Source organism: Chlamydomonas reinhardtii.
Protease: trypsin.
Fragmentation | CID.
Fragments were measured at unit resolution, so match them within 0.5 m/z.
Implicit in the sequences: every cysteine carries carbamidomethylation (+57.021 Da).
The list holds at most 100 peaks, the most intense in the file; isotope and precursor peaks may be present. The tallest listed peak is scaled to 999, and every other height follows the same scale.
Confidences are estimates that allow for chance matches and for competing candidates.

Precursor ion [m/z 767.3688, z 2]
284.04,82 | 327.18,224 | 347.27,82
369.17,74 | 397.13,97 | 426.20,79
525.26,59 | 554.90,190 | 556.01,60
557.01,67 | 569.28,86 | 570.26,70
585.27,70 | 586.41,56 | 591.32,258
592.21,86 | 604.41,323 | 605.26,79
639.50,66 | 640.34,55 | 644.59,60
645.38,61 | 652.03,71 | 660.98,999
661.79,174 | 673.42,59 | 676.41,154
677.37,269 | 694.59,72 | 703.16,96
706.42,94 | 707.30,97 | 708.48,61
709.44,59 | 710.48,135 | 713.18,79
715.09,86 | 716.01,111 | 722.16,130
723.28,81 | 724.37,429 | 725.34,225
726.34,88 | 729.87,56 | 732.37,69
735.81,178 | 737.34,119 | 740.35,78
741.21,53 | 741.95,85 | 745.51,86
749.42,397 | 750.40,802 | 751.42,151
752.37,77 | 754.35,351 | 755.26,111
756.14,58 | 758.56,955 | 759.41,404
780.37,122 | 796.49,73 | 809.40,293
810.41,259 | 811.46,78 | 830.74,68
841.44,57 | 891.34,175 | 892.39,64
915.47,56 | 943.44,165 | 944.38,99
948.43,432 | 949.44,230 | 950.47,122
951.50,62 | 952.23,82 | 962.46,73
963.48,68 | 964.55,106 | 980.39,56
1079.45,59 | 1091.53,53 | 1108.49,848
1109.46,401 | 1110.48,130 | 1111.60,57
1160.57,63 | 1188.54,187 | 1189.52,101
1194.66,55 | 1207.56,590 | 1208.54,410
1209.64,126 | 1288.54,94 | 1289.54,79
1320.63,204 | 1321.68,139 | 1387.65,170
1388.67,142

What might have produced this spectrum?
1. NVIVCGHYGCGAVK (99%)

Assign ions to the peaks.
660.98: y12 2+ | 758.56: parent-H2O 2+ | 1108.49: y10 | 1207.56: y11 | 948.43: y9 | 1208.54: y11 M+1 | 1109.46: y10 M+1 | 754.35: y7 | 604.41: y11 2+ | 591.32: y6 | 949.44: y9 M+1 | 327.18: b3 | 1320.63: y12 | 554.90: y10 2+ | 891.34: y8 | 1387.65: b13 | 943.44: b8 | 1388.67: b13 M+1 | 1321.68: y12 M+1 | 710.48: y13 2+ | 780.37: b7 | 737.34: y7-NH3 | 755.26: y7 M+1 | 944.38: b8 M+1 | 1288.54: b12 | 592.21: y6 M+1 | 569.28: b5-NH3 | 426.20: b4 | 1289.54: b12 M+1 | 892.39: y8 M+1 | 1160.57: b10 | 915.47: a8 | 1091.53: y10-NH3

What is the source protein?
Carbonic anhydrase (CHLRE_13g607350v5, A0A2K3D1I6), residues 151 to 164; number of other genes with the same peptide: 2.

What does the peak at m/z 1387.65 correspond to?
m/z 1387.65 corresponds to b13, i.e. the first 13 residues (NVIVCGHYGCGAV), charge 1+.

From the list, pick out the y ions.
y6, y7, y8, y9, y10, y11, y12 and y13.